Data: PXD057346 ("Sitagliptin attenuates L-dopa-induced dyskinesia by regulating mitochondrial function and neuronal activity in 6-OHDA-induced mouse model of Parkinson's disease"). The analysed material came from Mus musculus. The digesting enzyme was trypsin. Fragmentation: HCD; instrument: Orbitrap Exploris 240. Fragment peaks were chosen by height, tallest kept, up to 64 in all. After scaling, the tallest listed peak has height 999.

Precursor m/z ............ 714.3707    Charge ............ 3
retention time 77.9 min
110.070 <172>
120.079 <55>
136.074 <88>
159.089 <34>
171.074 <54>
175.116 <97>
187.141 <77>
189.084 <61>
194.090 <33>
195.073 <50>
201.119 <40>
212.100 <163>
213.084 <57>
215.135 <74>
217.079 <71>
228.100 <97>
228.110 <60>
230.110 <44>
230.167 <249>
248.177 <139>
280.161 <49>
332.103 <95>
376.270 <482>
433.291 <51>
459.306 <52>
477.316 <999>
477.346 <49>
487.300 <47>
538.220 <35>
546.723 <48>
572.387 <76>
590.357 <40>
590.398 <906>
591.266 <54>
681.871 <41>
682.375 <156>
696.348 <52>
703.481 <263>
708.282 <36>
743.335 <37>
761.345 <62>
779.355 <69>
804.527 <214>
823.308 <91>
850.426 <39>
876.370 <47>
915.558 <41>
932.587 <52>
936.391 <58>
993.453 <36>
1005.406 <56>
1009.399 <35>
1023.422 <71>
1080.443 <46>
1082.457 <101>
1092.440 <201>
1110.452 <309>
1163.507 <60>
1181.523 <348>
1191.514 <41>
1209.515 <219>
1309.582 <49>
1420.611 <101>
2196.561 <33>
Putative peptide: TDDYGRDLSSVQTLLTK[TMT6plex]
Confidence in the match: very high, 99%
Mods: a TMT 6/10/11-plex tag on K17
Chemical formula: C89[13C]4H154N23[15N]O33
Error: -14.6 ppm
Explained intensity: 75%
Bond coverage: 13 of 16
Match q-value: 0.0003
From protein: Spectrin alpha chain, non-erythrocytic 1 (Sptan1, P16546)
Residues: 2001-2017
Taxon: Mus musculus
Residues the ladder does not order: T1-D2, Y4-R6
Identified fragments: 477.316 is y2; 590.398 is y3; 376.270 is y1; 1181.523 is a11; 1110.452 is b10; 703.481 is y4; 230.167 is whole tag; 1209.515 is b11; 804.527 is y5; 1092.440 is b10-H2O; 212.100 is int QT-H2O; 1420.611 is b13-H2O; 1082.457 is a10; 332.103 is b3; 823.308 is b7; 136.074 is imm(Y); 187.141 is int TL-CO; 572.387 is y3-H2O; 215.135 is int TL; 217.079 is b2; 1023.422 is b9; 189.084 is a2; 936.391 is b8; 1005.406 is b9-H2O; 932.587 is y6; 459.306 is y2-H2O; 546.723 is b10-H2O^2; 230.110 is int QT; 915.558 is y6-NH3; 1191.514 is b11-H2O; 201.119 is int LS; 708.282 is b6